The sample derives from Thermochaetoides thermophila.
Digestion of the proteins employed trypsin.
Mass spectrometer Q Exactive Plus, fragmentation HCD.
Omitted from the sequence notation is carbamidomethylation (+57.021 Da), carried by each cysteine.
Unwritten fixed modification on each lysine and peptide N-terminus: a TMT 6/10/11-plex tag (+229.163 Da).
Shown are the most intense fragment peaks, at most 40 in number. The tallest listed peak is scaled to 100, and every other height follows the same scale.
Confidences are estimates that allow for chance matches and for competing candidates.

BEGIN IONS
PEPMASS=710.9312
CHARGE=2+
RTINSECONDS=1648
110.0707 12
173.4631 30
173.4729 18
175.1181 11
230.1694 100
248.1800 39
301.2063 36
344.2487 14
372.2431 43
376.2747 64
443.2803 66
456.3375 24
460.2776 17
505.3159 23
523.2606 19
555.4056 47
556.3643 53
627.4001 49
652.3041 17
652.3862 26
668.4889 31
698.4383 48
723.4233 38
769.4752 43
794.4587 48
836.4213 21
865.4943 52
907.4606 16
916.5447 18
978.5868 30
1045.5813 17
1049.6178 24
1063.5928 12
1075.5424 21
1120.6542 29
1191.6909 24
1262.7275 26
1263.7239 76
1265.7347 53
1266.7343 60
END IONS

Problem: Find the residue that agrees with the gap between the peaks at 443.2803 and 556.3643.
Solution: Taking the difference yields 113.0840, in agreement with leucine or isoleucine (L/I), residue mass 113.0841.

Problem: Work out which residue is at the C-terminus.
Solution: Lysine, symbol K.

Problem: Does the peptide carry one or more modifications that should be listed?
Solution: No.

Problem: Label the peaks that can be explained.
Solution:
  376.27 y1
  505.32 y2
  652.39 y3
  723.42 y4
  794.46 y5
  865.49 y6
  978.59 y7
  1049.62 y8
  1120.65 y9
  301.21 b1
  372.24 b2
  443.28 b3
  556.36 b4
  627.40 b5
  698.44 b6
  769.48 b7
  916.54 b8
  1045.58 b9
  344.25 a2
  230.17 cleaved tag

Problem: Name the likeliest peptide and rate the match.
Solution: AAALAAAFEK (0.99)

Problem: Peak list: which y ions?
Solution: y1, y2, y3, y4, y5, y6, y7, y8 and y9.